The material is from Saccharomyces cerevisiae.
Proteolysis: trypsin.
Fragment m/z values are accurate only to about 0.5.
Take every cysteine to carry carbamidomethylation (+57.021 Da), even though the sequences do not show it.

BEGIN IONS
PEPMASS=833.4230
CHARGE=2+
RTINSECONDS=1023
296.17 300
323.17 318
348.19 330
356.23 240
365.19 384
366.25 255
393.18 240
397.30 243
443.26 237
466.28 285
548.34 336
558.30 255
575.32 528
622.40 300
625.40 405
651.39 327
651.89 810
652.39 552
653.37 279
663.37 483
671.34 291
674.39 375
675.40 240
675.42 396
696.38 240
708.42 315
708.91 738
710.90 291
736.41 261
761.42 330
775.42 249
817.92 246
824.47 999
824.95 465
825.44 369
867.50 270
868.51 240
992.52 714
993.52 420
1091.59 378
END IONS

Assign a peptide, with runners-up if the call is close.
  YSNPLVTEVDSSNLK, 99%

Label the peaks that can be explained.
* 348.19 = b3-NH3
* 356.23 = y3-H2O
* 365.19 = b3
* 443.26 = y4-H2O
* 548.34 = y5
* 558.30 = b5-NH3
* 575.32 = b5
* 651.39 = y12++
* 663.37 = y6
* 674.39 = b6
* 708.42 = y13++
* 775.42 = b7
* 824.47 = parent-H2O++
* 992.52 = y9
* 993.52 = y9 isotope
* 1091.59 = y10

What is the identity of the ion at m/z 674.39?
What appears at m/z 674.39 is b6, namely the first 6 residues (YSNPLV), charge 1+.

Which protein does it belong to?
ER-retained PMA1-suppressing protein 1 (EPS1, P40557), residues 444 to 458.